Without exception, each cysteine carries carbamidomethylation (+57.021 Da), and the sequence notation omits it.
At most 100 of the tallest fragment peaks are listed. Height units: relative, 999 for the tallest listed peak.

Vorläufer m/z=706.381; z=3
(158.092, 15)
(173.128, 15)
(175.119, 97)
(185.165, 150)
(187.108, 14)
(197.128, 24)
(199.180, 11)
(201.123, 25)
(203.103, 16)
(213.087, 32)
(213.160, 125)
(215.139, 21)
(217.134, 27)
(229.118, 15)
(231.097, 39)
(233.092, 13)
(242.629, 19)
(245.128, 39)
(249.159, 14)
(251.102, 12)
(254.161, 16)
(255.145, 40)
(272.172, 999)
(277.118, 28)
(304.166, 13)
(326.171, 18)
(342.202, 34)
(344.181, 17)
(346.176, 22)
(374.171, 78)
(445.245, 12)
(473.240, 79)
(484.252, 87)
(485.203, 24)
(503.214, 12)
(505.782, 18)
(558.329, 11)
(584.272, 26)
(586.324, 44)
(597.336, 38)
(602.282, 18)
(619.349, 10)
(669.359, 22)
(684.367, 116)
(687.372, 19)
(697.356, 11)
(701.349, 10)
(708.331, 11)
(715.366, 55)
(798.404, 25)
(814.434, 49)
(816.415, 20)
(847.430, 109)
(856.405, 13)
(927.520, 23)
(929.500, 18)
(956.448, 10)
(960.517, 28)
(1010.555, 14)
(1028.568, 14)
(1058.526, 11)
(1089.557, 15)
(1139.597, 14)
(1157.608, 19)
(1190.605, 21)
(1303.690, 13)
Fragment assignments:
y1 +R	175.119
y2 +P	272.172
y4 +PD	484.252
y4 2+	242.629
y5 +L	597.336
y6 +S	684.367
y7 +Y	847.430
y8 +L	960.517
y9 +E	1089.557
y10 +T	1190.605
y11 +I	1303.690
b2 +LV	213.160
b3 +E	342.202
b5 +PF	586.324
b6 +E	715.366
b7 +V	814.434
b8 +I	927.520
b9 +T	1028.568
b10 +E	1157.608
y1-NH3	158.092
y2-H2O	254.161
y2-NH3	255.145
b6-H2O	697.356
b9-H2O	1010.555
b10-H2O	1139.597
a2	185.165
a5	558.329
a6	687.372
internal SL-CO	173.128
internal IT-H2O	197.128
internal SL	201.123
internal TE-CO	203.103
internal PD	213.087
internal IT	215.139
internal PF-CO	217.134
internal VE	229.118
internal TE	231.097
internal YS-H2O	233.092
internal PF	245.128
internal YS	251.102
internal FE	277.118
internal VEP	326.171
internal ITE	344.181
internal EPF	374.171
internal VEPF	473.240
internal EPFE	503.214
Candidate: LVEPFEVITELYSLPDPR (confident, 99%)
Mods: none | Molecular formula: C99H153N21O30 | Calculated mass: 2116.1092 Da | Cleavages seen: 14 of 17 | Precursor neutral mass: 2116.121 Da

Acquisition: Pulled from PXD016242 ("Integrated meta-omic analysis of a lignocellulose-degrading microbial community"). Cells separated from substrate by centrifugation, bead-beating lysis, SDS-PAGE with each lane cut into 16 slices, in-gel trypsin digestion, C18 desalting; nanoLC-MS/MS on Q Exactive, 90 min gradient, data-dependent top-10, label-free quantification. Conditions of this sample: organism: SEM1b microbial consortium (Ruminiclostridium thermocellum, Coprothermobacter proteolyticus, Methanothermobacter thermautotrophicus and others); material: cells from culture; medium: spruce cellulose medium; time: 23 h. Enzyme: trypsin. Tandem mass spectra were obtained on Q Exactive by means of HCD fragmentation.